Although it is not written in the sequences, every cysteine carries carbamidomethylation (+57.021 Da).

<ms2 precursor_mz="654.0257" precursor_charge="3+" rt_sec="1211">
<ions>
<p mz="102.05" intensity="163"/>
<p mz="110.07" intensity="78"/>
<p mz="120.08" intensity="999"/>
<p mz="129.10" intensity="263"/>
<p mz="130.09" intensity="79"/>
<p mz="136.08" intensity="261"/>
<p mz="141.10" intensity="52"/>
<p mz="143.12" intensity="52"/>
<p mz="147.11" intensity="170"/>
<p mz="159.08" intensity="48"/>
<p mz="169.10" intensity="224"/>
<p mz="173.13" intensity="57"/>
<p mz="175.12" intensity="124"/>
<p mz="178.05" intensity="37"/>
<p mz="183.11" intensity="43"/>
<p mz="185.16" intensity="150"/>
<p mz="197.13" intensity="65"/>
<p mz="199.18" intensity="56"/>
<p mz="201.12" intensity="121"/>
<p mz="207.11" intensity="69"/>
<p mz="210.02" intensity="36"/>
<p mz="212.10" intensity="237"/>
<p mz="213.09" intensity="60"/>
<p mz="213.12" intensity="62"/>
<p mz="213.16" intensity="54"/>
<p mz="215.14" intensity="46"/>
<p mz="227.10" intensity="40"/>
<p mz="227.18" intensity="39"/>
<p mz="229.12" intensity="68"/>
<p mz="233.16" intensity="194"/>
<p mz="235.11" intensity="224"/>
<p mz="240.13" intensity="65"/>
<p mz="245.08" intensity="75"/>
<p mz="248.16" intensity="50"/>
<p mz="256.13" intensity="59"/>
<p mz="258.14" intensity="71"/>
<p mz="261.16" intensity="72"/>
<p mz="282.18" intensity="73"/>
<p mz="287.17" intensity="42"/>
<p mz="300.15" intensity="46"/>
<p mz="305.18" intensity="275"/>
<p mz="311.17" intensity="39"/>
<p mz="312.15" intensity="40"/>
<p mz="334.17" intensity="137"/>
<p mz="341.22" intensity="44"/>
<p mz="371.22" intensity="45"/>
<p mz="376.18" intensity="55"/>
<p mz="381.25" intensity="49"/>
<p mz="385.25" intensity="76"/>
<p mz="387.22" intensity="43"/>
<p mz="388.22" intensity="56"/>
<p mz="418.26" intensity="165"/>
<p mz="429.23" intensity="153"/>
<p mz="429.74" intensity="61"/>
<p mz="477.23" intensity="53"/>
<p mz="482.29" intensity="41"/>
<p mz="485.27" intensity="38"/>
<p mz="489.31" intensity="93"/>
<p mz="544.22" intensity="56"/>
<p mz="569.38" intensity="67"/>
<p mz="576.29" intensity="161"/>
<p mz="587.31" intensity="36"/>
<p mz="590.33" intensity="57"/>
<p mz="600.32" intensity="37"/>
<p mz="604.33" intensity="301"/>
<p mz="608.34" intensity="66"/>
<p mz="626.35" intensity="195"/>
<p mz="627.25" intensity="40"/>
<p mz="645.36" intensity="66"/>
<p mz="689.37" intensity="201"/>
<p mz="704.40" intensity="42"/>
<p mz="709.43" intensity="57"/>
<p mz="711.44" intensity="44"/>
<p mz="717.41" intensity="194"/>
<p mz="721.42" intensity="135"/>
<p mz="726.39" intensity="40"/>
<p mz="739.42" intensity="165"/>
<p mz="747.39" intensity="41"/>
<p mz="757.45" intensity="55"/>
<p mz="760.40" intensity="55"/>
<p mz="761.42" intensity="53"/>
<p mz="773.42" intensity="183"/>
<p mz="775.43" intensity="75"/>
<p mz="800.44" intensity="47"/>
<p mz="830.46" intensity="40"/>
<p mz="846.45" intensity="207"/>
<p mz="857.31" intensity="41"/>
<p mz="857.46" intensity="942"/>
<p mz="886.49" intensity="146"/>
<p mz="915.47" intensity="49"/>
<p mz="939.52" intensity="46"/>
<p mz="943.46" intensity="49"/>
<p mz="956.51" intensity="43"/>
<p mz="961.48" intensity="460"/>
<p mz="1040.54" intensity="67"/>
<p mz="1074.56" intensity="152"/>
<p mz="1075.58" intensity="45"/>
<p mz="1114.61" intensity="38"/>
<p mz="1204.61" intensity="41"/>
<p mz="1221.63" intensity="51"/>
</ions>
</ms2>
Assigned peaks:
102.05	a1
120.08	F immonium
129.10	y1-H2O
130.09	y1-NH3
147.11	y1
159.08	internal-GT
197.13	internal-TI-H2O
199.18	internal-II-CO
201.12	y4-NH3(2+)
215.14	internal-TI
227.18	internal-II
229.12	internal-ID
233.16	internal-IF-CO
240.13	b2-H2O
245.08	internal-DE
248.16	y2
256.13	internal-GPT
258.14	b2
261.16	internal-IF
287.17	a3
300.15	internal-LDA
305.18	y3
376.18	internal-FID
418.26	y4
489.31	y5
604.33	y6
608.34	b6-H2O
626.35	b6
711.44	a7
717.41	y7
721.42	b7-H2O
739.42	b7
846.45	y8
886.49	b8
943.46	y9-H2O
961.48	y9
1074.56	y10
1114.61	b10
1204.61	y11-NH3
1221.63	y11
Possible identities: {"EKGPTIIFIDELDAIGTK": "99%"}
Modified residues: none
Chemical formula: C89H146N20O29
Calculated mass: 1959.0565 Da
Matched intensity: 51%
Bonds covered: 13 of 17
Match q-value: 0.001
Protein match: 26S proteasome regulatory subunit 6A homolog (psmC3, Q54PN7)
Precursor neutral mass: 1959.055 Da
Order taken from the database: E1-K2, G3-I6

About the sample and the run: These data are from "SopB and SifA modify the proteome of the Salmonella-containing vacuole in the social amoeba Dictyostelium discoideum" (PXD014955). Species listed for the study: Dictyostelium discoideum and Salmonella enterica subsp. enterica serovar Typhimurium str. 14028S. Digestion enzyme: trypsin. Spectra were recorded on Q Exactive using HCD fragmentation.